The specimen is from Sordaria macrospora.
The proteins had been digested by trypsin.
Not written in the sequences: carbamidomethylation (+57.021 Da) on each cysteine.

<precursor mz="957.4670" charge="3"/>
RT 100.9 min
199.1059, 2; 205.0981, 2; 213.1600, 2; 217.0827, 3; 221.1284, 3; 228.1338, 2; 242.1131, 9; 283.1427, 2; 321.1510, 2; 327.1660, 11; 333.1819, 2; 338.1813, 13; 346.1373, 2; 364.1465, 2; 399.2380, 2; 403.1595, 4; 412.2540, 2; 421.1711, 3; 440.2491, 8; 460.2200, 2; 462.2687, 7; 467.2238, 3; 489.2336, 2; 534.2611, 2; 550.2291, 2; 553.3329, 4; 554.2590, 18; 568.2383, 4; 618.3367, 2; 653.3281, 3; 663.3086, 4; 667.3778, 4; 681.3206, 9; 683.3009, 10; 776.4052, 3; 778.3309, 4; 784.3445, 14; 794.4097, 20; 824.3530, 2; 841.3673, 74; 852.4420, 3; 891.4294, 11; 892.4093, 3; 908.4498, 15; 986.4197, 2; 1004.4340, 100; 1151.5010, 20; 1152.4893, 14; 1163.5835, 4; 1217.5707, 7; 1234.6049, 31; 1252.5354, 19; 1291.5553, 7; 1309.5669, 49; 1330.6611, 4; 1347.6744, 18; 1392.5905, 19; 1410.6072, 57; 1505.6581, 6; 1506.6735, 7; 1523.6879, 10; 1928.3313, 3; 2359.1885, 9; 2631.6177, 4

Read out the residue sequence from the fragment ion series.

A precursor at m/z 957.4670 with charge 3+ means a neutral mass of 2869.379 Da.

y series (read from the C-terminus; start 19.018, water plus a proton):
y2 338.1813: +319.1635 = a gap that fits R + Y (order open)
y3 467.2238: +129.0425 = E
y4 554.2590: +87.0352 = S
y5 683.3009: +129.0419 = E
y6 784.3445: +101.0436 = T
y7 841.3673: +57.0228 = G
y8 1004.4340: +163.0667 = Y
y9 1151.5010: +147.0670 = F
y10 1252.5354: +101.0344 = T
y11 1309.5669: +57.0315 = G
y12 1410.6072: +101.0403 = T
y13 1523.6879: +113.0807 = L/I
From the last y ion to the whole peptide (MH+): 1346.70 = an unassigned stretch

The b series goes from the N-terminus, and its starting value is a proton (1.007):
b2 205.0981: +204.0908 = a gap that fits F + G (order open)
b4 421.1711: +216.0730 = a gap that fits D + T, or E + S (order open)
b5 568.2383: +147.0672 = F
b6 681.3206: +113.0823 = L/I
b7 794.4097: +113.0891 = L/I
b8 908.4498: +114.0401 = N
b? 1163.5835: +255.1337 = an unassigned stretch
b? 1234.6049: +71.0214 = A
b? 1347.6744: +113.0695 = L/I

Partial sequence: <gap 204.0908><gap 216.0730>FLLN<gap 255.1337>ALLTGTFYGTESE<gap 319.1635>. Mass does not tell L from I, so L stands for either.

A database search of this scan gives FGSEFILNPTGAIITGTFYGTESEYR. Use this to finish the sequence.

- FG: calculated 204.090, observed 204.0908
- SE: calculated 216.075, observed 216.0730
- PTG: calculated 255.122, observed 255.1337
- YR: calculated 319.164, observed 319.1635
The peptide's calculated mass is 2869.381 Da.

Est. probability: 0.99
Identified fragments:
y2	338.1813
y3	467.2238
y4	554.2590
y5	683.3009
y6	784.3445
y7	841.3673
y8	1004.4340
y9	1151.5010
y10	1252.5354
y11	1309.5669
y12	1410.6072
y13	1523.6879
b2	205.0981
b4	421.1711
b5	568.2383
b6	681.3206
b7	794.4097
b8	908.4498
b11	1163.5835
b12	1234.6049
b13	1347.6744
y2-NH3	321.1510
y7-NH3	824.3530
y8-H2O	986.4197
y11-H2O	1291.5553
y12-H2O	1392.5905
y13-NH3	1506.6735
b4-H2O	403.1595
b5-H2O	550.2291
b6-H2O	663.3086
b7-H2O	776.4052
b8-NH3	891.4294
b12-NH3	1217.5707
b13-NH3	1330.6611
a6	653.3281
internal PT	199.1059
internal SE	217.0827
internal LN	228.1338
internal PTGA	327.1660
internal SEF-H2O	346.1373
internal SEF	364.1465
internal PTGAI	440.2491
internal PTGAII	553.3329